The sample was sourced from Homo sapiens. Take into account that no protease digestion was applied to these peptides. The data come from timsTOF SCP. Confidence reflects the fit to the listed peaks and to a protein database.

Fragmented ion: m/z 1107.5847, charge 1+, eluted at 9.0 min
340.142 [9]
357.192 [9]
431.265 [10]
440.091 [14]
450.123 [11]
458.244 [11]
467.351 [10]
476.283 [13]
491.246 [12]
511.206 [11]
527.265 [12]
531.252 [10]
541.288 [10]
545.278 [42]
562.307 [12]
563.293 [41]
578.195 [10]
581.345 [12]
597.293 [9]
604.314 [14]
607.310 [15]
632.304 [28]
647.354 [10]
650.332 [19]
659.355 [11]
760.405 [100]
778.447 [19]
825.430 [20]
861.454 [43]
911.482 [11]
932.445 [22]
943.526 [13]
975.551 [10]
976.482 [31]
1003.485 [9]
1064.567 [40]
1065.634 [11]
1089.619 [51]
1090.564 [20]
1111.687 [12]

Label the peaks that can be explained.
476.283 y4, 563.293 y5, 650.332 y6, 778.447 y7, 458.244 b4, 545.278 b5, 632.304 b6, 760.405 b7, 861.454 b8, 976.482 b9, 527.265 b5-H2O, 604.314 a6, 1090.564 precursor-NH3, 357.192 PMK internal, 431.265 KSSK internal, 659.355 PMKSSK internal

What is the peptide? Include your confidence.
TPMKSSKTDL
Estimated confidence: firm, 99%